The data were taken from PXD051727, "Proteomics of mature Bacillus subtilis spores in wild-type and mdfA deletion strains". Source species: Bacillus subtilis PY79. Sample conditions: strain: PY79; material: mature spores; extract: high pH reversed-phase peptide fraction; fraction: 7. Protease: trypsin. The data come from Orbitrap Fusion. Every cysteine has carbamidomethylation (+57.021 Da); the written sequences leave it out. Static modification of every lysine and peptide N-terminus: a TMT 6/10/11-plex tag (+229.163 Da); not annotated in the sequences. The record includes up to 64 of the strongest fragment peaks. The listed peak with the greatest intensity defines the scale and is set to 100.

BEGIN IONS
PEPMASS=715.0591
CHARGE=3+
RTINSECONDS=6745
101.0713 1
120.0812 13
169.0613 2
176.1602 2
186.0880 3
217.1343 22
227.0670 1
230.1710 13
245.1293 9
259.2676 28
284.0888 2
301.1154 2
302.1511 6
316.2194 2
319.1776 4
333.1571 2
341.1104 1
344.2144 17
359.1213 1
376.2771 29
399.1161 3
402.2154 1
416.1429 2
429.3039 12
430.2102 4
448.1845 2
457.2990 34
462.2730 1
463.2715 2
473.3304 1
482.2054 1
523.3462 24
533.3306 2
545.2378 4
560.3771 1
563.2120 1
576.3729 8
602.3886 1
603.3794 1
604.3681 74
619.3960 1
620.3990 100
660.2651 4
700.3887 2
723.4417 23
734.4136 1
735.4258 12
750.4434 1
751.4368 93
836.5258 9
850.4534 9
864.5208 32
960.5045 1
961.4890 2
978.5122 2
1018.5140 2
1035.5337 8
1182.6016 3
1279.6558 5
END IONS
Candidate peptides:
#1 NIFFIPFGQDDPFK (secure, 99%)
PTMs: only the fixed ones; Formula: C99[13C]8H153N19[15N]2O25; Monoisotopic mass: 2142.1556 Da; Mass error: -0.0 ppm; Intensity explained: 91%; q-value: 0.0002; From protein: Dipicolinate synthase subunit B (dpaB, Q04810); Neutral mass: 2142.155 Da
Assigned peaks: 101.07 -> imm. Q; 120.08 -> imm. F; 186.09 -> internal GQ; 217.13 -> internal PF-CO; 230.17 -> cleaved tag; 245.13 -> internal PF; 301.12 -> internal GQD; 302.15 -> internal PFG; 316.22 -> a1; 333.16 -> internal FGQ; 344.21 -> b1; 359.12 -> internal QDD; 376.28 -> y1; 416.14 -> internal GQDD; 429.30 -> a2; 430.21 -> internal PFGQ; 448.18 -> internal FGQD; 457.30 -> b2; 523.35 -> y2; 545.24 -> internal PFGQD; 576.37 -> a3; 602.39 -> y3-H2O; 604.37 -> b3; 620.40 -> y3; 660.27 -> internal PFGQDD; 723.44 -> a4; 734.41 -> b4-NH3; 735.43 -> y4; 751.44 -> b4; 836.53 -> a5; 850.45 -> y5; 864.52 -> b5; 960.50 -> y6-H2O; 961.49 -> y6-NH3; 978.51 -> y6; 1018.51 -> y7-NH3; 1035.53 -> y7; 1182.60 -> y8; 1279.66 -> y9